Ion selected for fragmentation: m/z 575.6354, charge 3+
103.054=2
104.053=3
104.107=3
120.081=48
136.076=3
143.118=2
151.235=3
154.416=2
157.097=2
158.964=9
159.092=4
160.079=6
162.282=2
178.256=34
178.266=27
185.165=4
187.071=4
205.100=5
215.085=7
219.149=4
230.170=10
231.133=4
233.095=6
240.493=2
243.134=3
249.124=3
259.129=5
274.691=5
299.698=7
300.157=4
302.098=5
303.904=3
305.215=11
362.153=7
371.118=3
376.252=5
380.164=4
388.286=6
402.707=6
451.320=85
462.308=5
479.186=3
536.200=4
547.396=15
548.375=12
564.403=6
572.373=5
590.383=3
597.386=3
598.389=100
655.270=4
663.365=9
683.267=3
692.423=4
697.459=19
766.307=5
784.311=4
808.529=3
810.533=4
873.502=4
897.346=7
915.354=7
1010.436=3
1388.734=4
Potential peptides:
1) MTFFSDGELVFK(+304.21) (99%)
Theoretical neutral mass: 1723.8816 Da
Precursor error: +1.6 ppm
Matched intensity: 58%
Protein: Sarcalumenin (Srl, Q7TQ48)
Location: 357-368
Protein's organism: Mus musculus
Precursor neutral mass: 1723.884 Da
Order not shown by the fragments: M1-T2, F4-E8
Interpreted peaks: immonium M = 104.053, immonium F = 120.081, int GE = 187.071, a2 = 205.100, b2-H2O = 215.085, b2 = 233.095, int EL = 243.134, int TF = 249.124, y2^2 = 299.698, int GEL = 300.157, int DGE = 302.098, intact tag = 305.215, b3-H2O = 362.153, b3 = 380.164, y1 = 451.320, y2 = 598.389, y3 = 697.459, y4 = 810.533, b8-H2O = 897.346, b8 = 915.354, b9-H2O = 1010.436

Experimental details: Species: Mus musculus. Digest: trypsin. Instrument used: Orbitrap Fusion Lumos. Fragmentation used: HCD.